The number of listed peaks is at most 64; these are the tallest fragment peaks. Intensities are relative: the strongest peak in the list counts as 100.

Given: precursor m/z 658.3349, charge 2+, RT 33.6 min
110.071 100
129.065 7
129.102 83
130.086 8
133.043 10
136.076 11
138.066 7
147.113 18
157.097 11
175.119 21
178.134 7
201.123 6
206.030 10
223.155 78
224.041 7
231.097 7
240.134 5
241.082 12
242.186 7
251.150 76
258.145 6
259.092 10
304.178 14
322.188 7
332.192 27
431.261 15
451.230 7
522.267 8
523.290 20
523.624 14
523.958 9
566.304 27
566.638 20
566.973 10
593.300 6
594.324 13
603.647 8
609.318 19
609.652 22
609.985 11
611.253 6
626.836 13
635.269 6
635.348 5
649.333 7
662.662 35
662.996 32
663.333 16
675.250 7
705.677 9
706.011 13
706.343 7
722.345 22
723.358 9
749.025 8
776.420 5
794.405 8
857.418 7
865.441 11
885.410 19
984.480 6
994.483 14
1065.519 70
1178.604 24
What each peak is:
* 110.071 = H immonium
* 129.102 = y1-18
* 130.086 = y1-17
* 136.076 = Y immonium
* 147.113 = y1
* 157.097 = int. VG
* 223.155 = a2
* 251.150 = b2
* 258.145 = y2-17
* 304.178 = b3-18
* 322.188 = b3
* 332.192 = y3
* 431.261 = y4
* 451.230 = b4
* 522.267 = b5
* 593.300 = b6
* 594.324 = y5
* 649.333 = prec-18(2+)
* 706.343 = y6-17
* 722.345 = b7
* 794.405 = y7
* 857.418 = a8
* 865.441 = y8
* 885.410 = b8
* 984.480 = b9
* 994.483 = y9
* 1065.519 = y10
* 1178.604 = y11
Candidates:
#1 HLAEAAEYVGQK (prob. 99%)
PTMs: none | Formula: C58H90N16O19 | Precursor error: -1.2 ppm | Matched intensity: 61% | Cleavages seen: 10 of 11 | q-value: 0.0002 | Termini: one end was not made by the enzyme

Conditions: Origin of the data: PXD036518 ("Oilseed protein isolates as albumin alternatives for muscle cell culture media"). Conditions of this sample: organism: Glycine max; material: soybean protein isolate; extract: alkaline extraction, acid precipitation, soluble at pH 7.2, ultrafiltration 3 kDa. Digestion enzyme: trypsin. These are HCD spectra acquired on Orbitrap Exploris 480.